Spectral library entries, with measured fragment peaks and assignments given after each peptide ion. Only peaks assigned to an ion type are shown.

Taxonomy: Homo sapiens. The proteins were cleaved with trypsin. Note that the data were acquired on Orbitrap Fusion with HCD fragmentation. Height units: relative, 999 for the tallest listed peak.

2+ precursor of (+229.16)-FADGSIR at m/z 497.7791
112.087	47	imm. R-NH3
158.092	149	y1-NH3+
175.119	668	y1+
230.170	430	whole tag
271.176	98	y2-NH3+
288.202	36	y2+
349.243	62	a1+
377.238	117	b1+
414.246	29	y4-H2O+
415.228	34	y4-NH3+
420.279	26	a2+
432.256	999	y4+
448.276	90	b2+
488.775	82	precursor-H2O++
530.257	31	y5-NH3+
547.286	52	y5+
563.303	746	b3+
618.320	143	y6+
620.321	169	b4+
679.361	161	a5+
689.346	158	b5-H2O+
707.357	748	b5+
792.446	108	a6+
802.429	33	b6-H2O+
820.444	159	b6+
Posterior probability: 0.99